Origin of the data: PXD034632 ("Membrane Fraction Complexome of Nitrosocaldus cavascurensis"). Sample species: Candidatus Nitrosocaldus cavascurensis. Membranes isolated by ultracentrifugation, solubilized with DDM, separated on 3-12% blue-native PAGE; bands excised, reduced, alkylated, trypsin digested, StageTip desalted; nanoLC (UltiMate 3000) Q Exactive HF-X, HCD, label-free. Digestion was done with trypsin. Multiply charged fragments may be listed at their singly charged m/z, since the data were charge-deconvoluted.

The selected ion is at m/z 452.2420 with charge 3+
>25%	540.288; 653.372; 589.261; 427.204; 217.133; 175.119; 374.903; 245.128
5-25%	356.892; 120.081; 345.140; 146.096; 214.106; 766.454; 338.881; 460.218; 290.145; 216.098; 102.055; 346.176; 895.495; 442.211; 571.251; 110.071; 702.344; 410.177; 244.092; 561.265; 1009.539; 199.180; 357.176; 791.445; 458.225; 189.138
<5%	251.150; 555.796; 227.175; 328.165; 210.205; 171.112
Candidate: (+26)-FATNELLLHDR (confidence 90%)
Mass error: +0.1 ppm
Matched intensity: 88%
Cleavages seen: 9 of 10
Protein match: Putative S-layer domain protein (NCAV_1577, A0A2K5ASX3)
Annotated peaks:
y1: 175.119
y2: 290.145
y3: 427.204
y3 2+: 214.106
y4: 540.288
y5: 653.372
y6: 766.454
y7: 895.495
y8: 1009.539
y9 2+: 555.796
b2: 245.128
b3: 346.176
b4: 460.218
b5: 589.261
b6: 702.344
y3-NH3: 410.177
b3-H2O: 328.165
b4-H2O: 442.211
b5-H2O: 571.251
a1: 146.096
a2: 217.133
a5: 561.265
internal-LL-CO: 199.180
internal-TN: 216.098
internal-LL: 227.175
internal-NE: 244.092
internal-LH: 251.150
internal-TNE: 345.140
internal-NEL: 357.176
internal-TNEL: 458.225
imm(E): 102.055
imm(H): 110.071
imm(F): 120.081